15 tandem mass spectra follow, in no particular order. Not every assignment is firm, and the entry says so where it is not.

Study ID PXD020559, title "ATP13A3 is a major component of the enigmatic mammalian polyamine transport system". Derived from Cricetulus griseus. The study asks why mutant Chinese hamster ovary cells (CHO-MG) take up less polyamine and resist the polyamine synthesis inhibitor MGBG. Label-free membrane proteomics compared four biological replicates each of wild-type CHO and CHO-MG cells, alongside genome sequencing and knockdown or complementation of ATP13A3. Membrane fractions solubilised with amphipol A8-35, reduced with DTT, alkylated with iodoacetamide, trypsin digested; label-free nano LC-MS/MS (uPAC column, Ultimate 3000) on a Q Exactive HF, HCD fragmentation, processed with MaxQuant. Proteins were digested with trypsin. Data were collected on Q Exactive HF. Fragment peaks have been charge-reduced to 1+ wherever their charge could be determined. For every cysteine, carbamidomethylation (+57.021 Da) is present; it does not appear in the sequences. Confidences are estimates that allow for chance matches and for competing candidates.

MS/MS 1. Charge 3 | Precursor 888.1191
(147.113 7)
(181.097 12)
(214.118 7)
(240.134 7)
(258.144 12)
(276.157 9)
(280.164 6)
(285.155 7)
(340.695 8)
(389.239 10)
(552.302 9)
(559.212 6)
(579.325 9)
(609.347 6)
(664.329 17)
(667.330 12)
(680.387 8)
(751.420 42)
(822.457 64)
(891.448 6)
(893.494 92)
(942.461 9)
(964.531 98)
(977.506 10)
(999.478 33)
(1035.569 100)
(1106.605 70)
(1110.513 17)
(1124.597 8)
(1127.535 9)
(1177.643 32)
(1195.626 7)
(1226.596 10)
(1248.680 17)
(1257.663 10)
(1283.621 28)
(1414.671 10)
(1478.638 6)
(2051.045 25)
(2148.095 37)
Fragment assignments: 147.113 y1, 977.506 y9, 1177.643 y11, 1248.680 y12, 1414.671 b14, 2051.045 y21
First choice: (pyro)-QRSEQPAGLGAHQAALSM(ox)PPPPTPPK - 0.50

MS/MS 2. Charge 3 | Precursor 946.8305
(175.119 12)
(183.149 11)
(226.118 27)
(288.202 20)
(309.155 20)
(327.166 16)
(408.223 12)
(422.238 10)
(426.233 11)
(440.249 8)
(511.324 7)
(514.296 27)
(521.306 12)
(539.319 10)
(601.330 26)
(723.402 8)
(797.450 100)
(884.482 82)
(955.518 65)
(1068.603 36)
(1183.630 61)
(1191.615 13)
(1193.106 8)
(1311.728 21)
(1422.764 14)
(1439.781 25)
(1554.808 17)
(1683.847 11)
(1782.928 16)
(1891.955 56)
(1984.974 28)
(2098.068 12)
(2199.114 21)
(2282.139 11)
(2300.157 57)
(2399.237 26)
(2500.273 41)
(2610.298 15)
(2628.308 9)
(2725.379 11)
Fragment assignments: 175.119 y1, 183.149 a2, 226.118 int. PQ, 288.202 y2, 309.155 int. PQT-H2O, 327.166 int. PQT, 422.238 b4-H2O, 426.233 int. PQTV, 440.249 b4, 511.324 a5, 514.296 y4, 521.306 b5-H2O, 539.319 b5, 601.330 y5, 723.402 b7-H2O, 797.450 y7, 884.482 y8, 955.518 y9, 1068.603 y10, 1183.630 y11, 1311.728 y12, 1422.764 y13-NH3, 1439.781 y13, 1554.808 y14, 1683.847 y15, 1782.928 y16, 1984.974 y18, 2098.068 y19, 2199.114 y20, 2282.139 y21-H2O, 2300.157 y21, 2399.237 y22, 2500.273 y23, 2725.379 y25
First choice: LPQTVTTLSDVEDQKDLASPVSPELR - 0.99

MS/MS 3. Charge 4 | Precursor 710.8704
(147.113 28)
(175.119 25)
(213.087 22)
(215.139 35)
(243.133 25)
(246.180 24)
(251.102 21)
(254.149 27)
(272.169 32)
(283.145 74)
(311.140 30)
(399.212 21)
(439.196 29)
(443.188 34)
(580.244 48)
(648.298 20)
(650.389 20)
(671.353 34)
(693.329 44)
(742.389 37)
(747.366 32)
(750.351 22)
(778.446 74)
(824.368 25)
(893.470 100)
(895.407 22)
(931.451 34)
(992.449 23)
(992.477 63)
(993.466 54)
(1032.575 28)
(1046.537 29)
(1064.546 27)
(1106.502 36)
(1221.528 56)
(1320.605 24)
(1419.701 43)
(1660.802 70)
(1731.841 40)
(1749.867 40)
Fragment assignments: 147.113 y1, 246.180 y2, 443.188 b5, 580.244 b6, 650.389 y5, 693.329 b7, 750.351 b8, 778.446 y7, 893.470 y8, 1046.537 b11, 1660.802 b17-H2O, 1731.841 b18-H2O, 1749.867 b18
First choice: (ac)-ASGNAHIGKPAPDFTATAVVDGAFKEVK - 0.90

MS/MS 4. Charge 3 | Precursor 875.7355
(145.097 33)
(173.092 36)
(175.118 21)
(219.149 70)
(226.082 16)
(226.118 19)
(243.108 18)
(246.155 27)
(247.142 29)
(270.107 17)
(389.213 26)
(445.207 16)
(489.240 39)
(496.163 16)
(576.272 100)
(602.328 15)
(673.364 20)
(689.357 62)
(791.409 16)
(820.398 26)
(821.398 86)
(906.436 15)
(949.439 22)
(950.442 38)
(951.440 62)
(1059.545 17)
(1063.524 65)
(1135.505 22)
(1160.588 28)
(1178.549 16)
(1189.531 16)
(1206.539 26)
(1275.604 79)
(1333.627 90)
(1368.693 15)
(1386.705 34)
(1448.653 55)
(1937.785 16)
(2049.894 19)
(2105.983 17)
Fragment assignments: 219.149 a2, 247.142 b2, 389.213 y3, 445.207 b4-H2O, 1189.531 y9, 2049.894 y17
First choice: FVESILSNNTTDDHCQEFVNQK - 0.60

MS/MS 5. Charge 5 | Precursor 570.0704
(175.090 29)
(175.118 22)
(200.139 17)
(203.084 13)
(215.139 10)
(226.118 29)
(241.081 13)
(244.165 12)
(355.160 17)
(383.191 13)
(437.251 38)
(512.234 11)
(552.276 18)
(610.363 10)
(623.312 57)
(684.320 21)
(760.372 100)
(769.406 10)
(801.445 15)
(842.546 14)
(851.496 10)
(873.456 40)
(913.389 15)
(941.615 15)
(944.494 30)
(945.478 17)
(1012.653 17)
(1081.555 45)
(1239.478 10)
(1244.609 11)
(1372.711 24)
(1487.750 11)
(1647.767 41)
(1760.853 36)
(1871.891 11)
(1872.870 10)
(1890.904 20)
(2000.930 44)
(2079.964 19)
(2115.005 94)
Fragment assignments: 175.090 a2, 175.118 y1, 203.084 b2, 215.139 int. LT, 226.118 int. PQ, 355.160 int. PQE, 437.251 y3, 552.276 y4, 623.312 y5, 760.372 y6, 873.456 y7, 944.494 y8, 1081.555 y9, 1244.609 y10, 1372.711 y11, 1647.767 y13, 1760.853 y14, 1871.891 y15-H2O, 1872.870 y15-NH3, 2000.930 y16-NH3, 2115.005 y17
First choice: AMEEGLTPQEICDKYHAIHADVYR - 0.99

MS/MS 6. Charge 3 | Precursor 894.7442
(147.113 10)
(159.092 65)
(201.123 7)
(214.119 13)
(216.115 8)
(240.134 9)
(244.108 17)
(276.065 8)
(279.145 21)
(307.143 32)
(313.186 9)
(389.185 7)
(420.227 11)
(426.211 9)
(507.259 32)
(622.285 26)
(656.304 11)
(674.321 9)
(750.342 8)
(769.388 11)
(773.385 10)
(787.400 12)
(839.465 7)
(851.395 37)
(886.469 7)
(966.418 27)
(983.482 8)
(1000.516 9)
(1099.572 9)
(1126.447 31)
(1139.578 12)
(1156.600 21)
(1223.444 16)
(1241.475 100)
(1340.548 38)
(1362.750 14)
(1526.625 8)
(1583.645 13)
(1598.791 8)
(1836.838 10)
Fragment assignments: 147.113 y1, 159.092 imm(W), 201.123 b2, 214.119 int. VN, 216.115 int. GW-CO, 240.134 b3-H2O, 244.108 int. GW, 276.065 int. DC, 307.143 y2, 313.186 int. VNV, 389.185 b4, 420.227 y3, 507.259 y4, 622.285 y5, 656.304 b7-H2O, 674.321 b7, 750.342 y6, 769.388 b8-H2O, 787.400 b8, 851.395 y7, 886.469 b9, 966.418 y8, 983.482 b10-NH3, 1000.516 b10, 1099.572 b11, 1126.447 y9, 1139.578 b12-NH3, 1156.600 b12, 1241.475 y10, 1340.548 y11, 1526.625 y12, 1583.645 y13
First choice: LSGMLDGLVNVGWVDCDTQDSLCK - 0.99

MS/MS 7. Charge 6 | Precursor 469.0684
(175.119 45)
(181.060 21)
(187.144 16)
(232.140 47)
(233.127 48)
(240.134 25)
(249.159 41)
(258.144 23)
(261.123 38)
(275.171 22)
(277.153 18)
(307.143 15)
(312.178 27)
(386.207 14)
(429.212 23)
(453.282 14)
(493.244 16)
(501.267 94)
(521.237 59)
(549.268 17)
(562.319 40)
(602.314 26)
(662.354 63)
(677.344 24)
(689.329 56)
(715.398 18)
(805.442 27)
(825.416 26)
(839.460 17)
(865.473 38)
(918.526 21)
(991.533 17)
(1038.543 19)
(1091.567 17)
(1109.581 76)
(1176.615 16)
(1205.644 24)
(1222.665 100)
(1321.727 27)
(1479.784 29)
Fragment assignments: 175.119 y1, 312.178 y2, 562.319 y4, 677.344 y5, 805.442 y6, 918.526 y7, 1109.581 y18-H2O++, 1176.615 y9
First choice: EDESIRPFKVETSDEEIKDLHHR - 0.90

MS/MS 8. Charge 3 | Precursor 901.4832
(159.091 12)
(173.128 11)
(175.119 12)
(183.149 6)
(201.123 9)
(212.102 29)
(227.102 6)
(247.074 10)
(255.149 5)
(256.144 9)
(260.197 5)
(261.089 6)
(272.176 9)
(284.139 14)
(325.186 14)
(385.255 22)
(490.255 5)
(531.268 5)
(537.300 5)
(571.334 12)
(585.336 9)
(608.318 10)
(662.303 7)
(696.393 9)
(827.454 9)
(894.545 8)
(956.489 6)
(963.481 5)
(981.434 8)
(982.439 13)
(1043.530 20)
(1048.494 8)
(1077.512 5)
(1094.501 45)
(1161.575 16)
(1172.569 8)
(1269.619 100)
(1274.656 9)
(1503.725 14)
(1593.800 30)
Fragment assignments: 159.091 imm(W), 173.128 int. LS-CO, 175.119 y1, 201.123 int. LS, 212.102 int. PN, 227.102 int. PE, 256.144 int. PW-CO, 284.139 int. PW, 325.186 int. PNL, 385.255 y3, 571.334 y4, 608.318 int. PWPNL, 696.393 b7-NH3, 827.454 y6, 956.489 y7, 1043.530 y8, 1172.569 y9, 1269.619 y10, 1593.800 y13
First choice: ALSNTLLLPWPNLPESEQQWPLR - 0.90

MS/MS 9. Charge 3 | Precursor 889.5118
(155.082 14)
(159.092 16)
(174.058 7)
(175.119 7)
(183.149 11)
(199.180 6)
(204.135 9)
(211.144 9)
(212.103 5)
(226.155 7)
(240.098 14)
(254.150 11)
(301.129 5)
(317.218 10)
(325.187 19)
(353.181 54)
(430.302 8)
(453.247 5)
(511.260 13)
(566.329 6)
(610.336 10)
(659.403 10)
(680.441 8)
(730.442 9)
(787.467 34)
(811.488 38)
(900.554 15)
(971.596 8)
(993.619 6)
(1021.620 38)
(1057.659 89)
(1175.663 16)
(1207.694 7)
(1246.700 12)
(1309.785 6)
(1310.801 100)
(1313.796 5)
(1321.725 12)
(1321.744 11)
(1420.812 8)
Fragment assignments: 159.092 imm(W), 204.135 y2, 317.218 y3, 430.302 y4, 610.336 int. PLWNV, 659.403 y7, 680.441 b6, 730.442 y8, 787.467 y9, 811.488 b7, 900.554 y10, 971.596 y11, 1021.620 b9, 1175.663 y13, 1207.694 b10, 1246.700 y14, 1321.744 b11, 1420.812 b12
First choice: VRPTILMPLWNVAGFALGAGTALLGK - 0.99

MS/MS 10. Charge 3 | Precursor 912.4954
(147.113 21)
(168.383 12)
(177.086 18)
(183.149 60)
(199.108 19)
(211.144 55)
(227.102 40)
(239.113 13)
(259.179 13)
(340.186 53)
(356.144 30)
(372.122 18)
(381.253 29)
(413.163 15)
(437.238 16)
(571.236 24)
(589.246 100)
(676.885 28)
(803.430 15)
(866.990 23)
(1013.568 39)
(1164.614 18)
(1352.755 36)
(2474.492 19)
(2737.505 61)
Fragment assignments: 177.086 y2, 239.113 b2, 340.186 int. PLE, 356.144 int. PEE, 413.163 int. PEEG, 437.238 int. PLEP, 571.236 y6-H2O, 589.246 y6, 676.885 b13++, 803.430 b8, 866.990 b17++, 1013.568 b10, 1352.755 b13
First choice: THPVPLGTPIPLEPLVALLGMPEEGSA - 0.90

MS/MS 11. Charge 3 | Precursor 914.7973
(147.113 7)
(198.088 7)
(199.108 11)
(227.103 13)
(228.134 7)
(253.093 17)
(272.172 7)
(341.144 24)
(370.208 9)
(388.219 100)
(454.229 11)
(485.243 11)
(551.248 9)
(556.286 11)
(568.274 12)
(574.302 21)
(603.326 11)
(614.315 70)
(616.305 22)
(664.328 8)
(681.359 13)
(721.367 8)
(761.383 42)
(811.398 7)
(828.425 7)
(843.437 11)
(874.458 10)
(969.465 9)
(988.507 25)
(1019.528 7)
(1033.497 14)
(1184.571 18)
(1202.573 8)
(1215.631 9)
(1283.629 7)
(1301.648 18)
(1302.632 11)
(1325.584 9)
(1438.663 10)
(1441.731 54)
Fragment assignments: 147.113 y1, 199.108 int. PT, 227.103 int. PE, 228.134 int. NL, 341.144 int. PEN, 370.208 y4-H2O, 388.219 y4, 454.229 int. PENL, 485.243 b11-H2O++, 556.286 b6-H2O, 568.274 int. PENLN, 574.302 b6, 614.315 y6, 664.328 y12-NH3++, 681.359 int. PENLNL, 721.367 y13++, 761.383 y7, 843.437 b9, 874.458 y8, 969.465 b11-H2O, 988.507 y9, 1184.571 b14-H2O, 1202.573 b14, 1215.631 y11, 1283.629 b15-H2O, 1301.648 b15, 1441.731 y13
First choice: KAVGSMPTAGSAGSVPENLNLFPEPGSK - 0.90

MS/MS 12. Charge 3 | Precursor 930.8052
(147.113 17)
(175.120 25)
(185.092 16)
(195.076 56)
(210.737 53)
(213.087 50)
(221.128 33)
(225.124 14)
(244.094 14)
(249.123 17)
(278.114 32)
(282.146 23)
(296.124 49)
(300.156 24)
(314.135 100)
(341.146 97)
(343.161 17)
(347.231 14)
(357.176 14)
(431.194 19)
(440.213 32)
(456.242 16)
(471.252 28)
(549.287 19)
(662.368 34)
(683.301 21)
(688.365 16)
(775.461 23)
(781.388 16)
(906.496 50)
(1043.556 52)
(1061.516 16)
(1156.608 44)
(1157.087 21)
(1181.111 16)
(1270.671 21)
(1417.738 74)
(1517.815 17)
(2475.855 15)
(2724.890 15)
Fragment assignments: 147.113 y1, 213.087 b2-H2O, 221.128 int. TF-CO, 244.094 int. DQ, 249.123 int. TF, 314.135 b3-H2O, 341.146 int. PDQ, 343.161 int. DQV, 347.231 y3, 357.176 int. QDL, 440.213 int. PDQV, 456.242 int. VQDL, 549.287 y5, 662.368 y6, 683.301 int. PDQVQD, 775.461 y7, 906.496 y8, 1043.556 y9, 1156.608 y20++, 1270.671 y11, 1417.738 y12
First choice: ETTFPDQVQDLVFNLHMILSDTVK - 0.90

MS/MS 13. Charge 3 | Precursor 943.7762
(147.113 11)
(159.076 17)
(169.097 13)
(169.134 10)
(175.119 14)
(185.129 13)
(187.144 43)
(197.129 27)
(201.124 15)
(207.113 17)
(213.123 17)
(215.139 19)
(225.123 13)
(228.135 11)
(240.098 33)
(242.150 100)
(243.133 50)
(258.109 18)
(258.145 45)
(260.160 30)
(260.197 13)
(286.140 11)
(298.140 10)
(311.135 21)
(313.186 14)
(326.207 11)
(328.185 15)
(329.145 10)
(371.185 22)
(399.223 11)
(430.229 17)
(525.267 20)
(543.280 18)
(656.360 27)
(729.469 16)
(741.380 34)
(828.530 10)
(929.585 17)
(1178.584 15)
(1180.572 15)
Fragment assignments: 159.076 b2, 242.150 y2-H2O, 243.133 y2-NH3, 258.145 b3, 260.160 y2, 286.140 int. LDG, 311.135 int. EQA-H2O, 313.186 int. QAL, 328.185 int. VLD, 329.145 int. EQA, 399.223 int. AVLD, 525.267 b6-H2O, 543.280 b6, 656.360 b7
First choice: SAVLDGILEQLEDGDDDDDIEQALQL - 0.60

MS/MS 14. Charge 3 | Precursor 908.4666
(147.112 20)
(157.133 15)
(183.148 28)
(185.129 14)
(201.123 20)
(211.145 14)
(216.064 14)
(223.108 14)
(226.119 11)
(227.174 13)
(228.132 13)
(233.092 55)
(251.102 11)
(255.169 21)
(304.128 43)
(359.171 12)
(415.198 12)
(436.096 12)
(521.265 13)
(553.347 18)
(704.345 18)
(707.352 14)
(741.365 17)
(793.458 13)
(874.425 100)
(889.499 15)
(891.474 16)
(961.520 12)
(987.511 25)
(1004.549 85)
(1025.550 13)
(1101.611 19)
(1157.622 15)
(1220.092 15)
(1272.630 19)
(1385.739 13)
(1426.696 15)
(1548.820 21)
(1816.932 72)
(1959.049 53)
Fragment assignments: 147.112 y1, 223.108 a2, 233.092 b2-H2O, 251.102 b2, 304.128 b3-H2O, 889.499 y7-H2O, 1004.549 y8, 1385.739 y11, 1959.049 y16
First choice: YSALDTNPLSLYIMHPFWNTIVK - 0.90

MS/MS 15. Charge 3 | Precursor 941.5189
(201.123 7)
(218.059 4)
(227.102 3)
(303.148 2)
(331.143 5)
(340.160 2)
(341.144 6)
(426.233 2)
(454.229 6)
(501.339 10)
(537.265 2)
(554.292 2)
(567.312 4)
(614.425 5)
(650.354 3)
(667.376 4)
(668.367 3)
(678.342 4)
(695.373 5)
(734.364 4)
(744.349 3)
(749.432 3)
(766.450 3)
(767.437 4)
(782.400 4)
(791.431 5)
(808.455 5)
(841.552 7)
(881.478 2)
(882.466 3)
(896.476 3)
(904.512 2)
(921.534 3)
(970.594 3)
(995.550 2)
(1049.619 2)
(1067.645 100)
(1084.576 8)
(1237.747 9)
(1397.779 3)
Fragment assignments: 201.123 a2, 218.059 int. CG, 227.102 int. PE, 331.143 int. GLC, 340.160 int. PNGA, 341.144 int. PEN, 454.229 int. IPEN, 501.339 y5, 554.292 int. PNGATL, 567.312 int. PENLI, 614.425 y6, 782.400 b8, 841.552 y8, 970.594 y9, 1049.619 y10-H2O, 1067.645 y10, 1237.747 y12, 1397.779 y13
First choice: DIPNGATLLVGGFGLCGIPENLIGALLK - 0.90